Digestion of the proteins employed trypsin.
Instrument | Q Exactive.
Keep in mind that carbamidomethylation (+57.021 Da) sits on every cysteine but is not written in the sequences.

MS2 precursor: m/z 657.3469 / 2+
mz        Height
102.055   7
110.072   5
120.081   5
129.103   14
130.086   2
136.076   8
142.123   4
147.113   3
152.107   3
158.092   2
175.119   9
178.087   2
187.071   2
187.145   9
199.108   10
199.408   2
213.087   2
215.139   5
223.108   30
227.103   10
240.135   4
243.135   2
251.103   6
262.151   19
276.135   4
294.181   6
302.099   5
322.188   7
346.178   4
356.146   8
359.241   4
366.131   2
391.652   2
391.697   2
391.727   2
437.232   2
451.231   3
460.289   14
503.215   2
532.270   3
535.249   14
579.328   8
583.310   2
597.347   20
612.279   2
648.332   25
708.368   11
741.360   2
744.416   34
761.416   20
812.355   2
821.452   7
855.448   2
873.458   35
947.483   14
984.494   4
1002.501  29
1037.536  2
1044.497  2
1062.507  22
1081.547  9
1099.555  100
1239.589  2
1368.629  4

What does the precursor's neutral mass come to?
Taking the proton mass 1.00728 off the m/z and then multiplying by 2 gives 1312.679 Da.

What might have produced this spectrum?
* LTPEEFHTAIR	99%

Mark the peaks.
| m/z | ion |
|---|---|
| 102.055 | imm E |
| 110.072 | imm H |
| 120.081 | imm F |
| 158.092 | y1-NH3 |
| 175.119 | y1 |
| 187.145 | a2 |
| 199.108 | int. TP |
| 215.139 | b2 |
| 227.103 | int. PE |
| 294.181 | b3-H2O |
| 356.146 | int. PEE |
| 359.241 | y3 |
| 437.232 | y7^2+ |
| 460.289 | y4 |
| 503.215 | int. PEEF |
| 597.347 | y5 |
| 744.416 | y6 |
| 855.448 | y7-H2O |
| 873.458 | y7 |
| 984.494 | y8-H2O |
| 1002.501 | y8 |
| 1081.547 | y9-H2O |
| 1099.555 | y9 |
Likely also present: ETEKIESDSELEKEFR (3+, m/z 656.99): y2 322.188, y3 451.231, y4 579.328, y5 708.368, y6 821.452, y10 1239.589, y11 1368.629